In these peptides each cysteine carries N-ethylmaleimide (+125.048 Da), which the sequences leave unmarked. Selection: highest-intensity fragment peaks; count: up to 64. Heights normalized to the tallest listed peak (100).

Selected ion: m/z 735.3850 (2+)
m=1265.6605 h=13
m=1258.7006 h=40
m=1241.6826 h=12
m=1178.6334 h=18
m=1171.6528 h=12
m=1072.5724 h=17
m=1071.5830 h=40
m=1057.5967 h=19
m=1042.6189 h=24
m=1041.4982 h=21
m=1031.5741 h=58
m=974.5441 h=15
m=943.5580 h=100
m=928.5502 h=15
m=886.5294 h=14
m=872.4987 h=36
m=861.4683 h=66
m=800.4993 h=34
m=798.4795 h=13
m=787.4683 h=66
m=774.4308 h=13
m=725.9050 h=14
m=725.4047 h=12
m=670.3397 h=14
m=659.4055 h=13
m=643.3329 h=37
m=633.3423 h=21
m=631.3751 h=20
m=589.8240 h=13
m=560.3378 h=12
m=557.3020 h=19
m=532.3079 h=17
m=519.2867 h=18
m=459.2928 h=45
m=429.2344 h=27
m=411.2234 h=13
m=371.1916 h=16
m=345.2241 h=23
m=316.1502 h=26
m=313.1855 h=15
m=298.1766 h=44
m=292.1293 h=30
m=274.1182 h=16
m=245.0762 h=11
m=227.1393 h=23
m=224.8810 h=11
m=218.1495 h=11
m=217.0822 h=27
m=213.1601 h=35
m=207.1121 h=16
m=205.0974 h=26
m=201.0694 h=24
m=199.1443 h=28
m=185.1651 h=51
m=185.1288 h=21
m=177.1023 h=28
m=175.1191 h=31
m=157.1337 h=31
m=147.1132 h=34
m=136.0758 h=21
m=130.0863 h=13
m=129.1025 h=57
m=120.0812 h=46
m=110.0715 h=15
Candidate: GFSFGISDVTPSKK
Confidence: 99%
Modified residues: none
Chemical formula: C67H104N16O21
Precursor error: -0.5 ppm
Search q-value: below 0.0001
Measured neutral mass: 1468.755 Da
Order taken from the database: G1-F2, P11-K13
Fragment annotation:
861.4683: y8
1031.5741: y10
129.1025: y1-H2O
120.0812: F immonium
459.2928: y4
298.1766: VTP internal
147.1132: y1
292.1293: b3
177.1023: a2
205.0974: b2
316.1502: ISD internal
633.3423: y12^2
1178.6334: y11
274.1182: b3-H2O
974.5441: y9
313.1855: PSK internal
589.8240: y11^2
1265.6605: y12
659.4055: y6
130.0863: y1-NH3
774.4308: y7
560.3378: y5

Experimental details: This one is from Drosophila melanogaster. Experimental condition: strain: S2R+; material: cells; genotype: control knockdown (lacZ dsRNA). Digestion: trypsin. Acquired on Q Exactive Plus with HCD.